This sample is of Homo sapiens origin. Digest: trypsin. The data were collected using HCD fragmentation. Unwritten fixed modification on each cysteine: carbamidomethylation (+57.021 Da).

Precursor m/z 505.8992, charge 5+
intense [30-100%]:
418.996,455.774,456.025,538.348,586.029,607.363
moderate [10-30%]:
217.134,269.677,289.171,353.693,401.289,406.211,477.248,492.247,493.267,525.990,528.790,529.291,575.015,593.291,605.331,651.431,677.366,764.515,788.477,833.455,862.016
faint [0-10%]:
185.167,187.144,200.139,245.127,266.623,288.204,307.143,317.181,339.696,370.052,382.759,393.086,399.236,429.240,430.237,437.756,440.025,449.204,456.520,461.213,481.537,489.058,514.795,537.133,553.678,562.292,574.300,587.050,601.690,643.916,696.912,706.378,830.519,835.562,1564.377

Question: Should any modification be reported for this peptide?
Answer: Yes, the peptide carries oxidation on M13.

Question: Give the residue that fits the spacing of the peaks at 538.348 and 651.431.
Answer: The spacing comes out at 113.083. That corresponds to leucine or isoleucine (L/I), residue mass 113.084.

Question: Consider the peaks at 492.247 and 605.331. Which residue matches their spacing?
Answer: The interval measures 113.084 and matches leucine or isoleucine (L/I), residue mass 113.084.

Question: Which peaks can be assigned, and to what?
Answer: 200.139 (b2), 217.134 (int(PF-28)), 245.127 (int(PF)), 269.677 (y4^2), 288.204 (y2), 353.693 (b6^2), 382.759 (y6^2), 401.289 (y3), 492.247 (b4), 525.990 (y13^3), 538.348 (y4), 575.015 (y14^3), 605.331 (b5), 607.363 (y15^3), 651.431 (y5), 706.378 (b6), 764.515 (y6), 788.477 (y13^2), 862.016 (y14^2)

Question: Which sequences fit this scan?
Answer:
* AKEYITPFIRPVM(+15.99)QALLHIIR (confidence 90%)

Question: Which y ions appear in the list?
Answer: y2, y3, y4, y5, y6, y13, y14 and y15.

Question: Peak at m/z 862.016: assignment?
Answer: m/z 862.016 represents y14^2, namely the last 14 residues (FIRPVMQALLHIIR), charge 2+.

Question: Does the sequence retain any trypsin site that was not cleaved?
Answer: Cleavage was missed after K2, for a total of 1.

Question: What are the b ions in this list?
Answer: b2, b4, b5 and b6.